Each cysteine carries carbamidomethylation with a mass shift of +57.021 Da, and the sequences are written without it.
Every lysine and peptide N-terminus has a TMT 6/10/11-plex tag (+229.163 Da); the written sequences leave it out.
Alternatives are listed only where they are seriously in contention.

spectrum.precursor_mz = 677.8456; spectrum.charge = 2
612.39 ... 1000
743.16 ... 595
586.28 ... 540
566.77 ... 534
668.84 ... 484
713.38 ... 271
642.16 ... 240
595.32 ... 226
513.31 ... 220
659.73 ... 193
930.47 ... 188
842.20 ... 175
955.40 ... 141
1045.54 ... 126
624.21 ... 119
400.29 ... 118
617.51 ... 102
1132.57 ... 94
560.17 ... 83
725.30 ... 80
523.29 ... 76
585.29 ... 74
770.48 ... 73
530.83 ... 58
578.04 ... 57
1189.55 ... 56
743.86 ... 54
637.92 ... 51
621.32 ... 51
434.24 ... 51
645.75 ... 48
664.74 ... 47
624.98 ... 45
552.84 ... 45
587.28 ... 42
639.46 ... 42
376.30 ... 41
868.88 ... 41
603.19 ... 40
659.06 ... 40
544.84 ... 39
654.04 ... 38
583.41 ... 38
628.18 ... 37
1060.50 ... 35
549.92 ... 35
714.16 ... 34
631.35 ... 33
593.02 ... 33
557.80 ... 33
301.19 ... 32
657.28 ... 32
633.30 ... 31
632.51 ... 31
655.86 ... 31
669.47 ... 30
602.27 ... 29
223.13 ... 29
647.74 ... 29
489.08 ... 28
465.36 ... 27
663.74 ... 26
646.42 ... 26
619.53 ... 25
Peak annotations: 223.13 (y2) | 585.29 (y5) | 642.16 (y6) | 743.16 (y7) | 842.20 (y8) | 955.40 (y9) | 301.19 (b1) | 400.29 (b2) | 513.31 (b3) | 612.39 (b4) | 713.38 (b5) | 770.48 (b6) | 930.47 (b7) | 1045.54 (b8) | 1132.57 (b9) | 1189.55 (b10) | 624.21 (y6-H2O) | 725.30 (y7-H2O) | 595.32 (b4-NH3) | 668.84 (parent-H2O^2)
Ranked matches: {"AVLVTGCDSGF": "99%"}
Modified residues: only the fixed ones; Mass error: -2.6 ppm; Share of listed intensity explained: 59%; Source protein: D-beta-hydroxybutyrate dehydrogenase, mitochondrial (Bdh1, P29147); Residues the ladder does not order: none

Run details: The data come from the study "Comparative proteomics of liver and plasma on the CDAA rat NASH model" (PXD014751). The specimen is from Rattus norvegicus. Sample conditions: strain: Han Wistar (RjHan:WI); time: 12 weeks on diet; diet: CDAA and CSAA animals mixed in one TMT plex. The digesting enzyme was trypsin. Setup: Orbitrap Fusion Lumos, CID. Expect fragment mass errors of up to 0.5 m/z.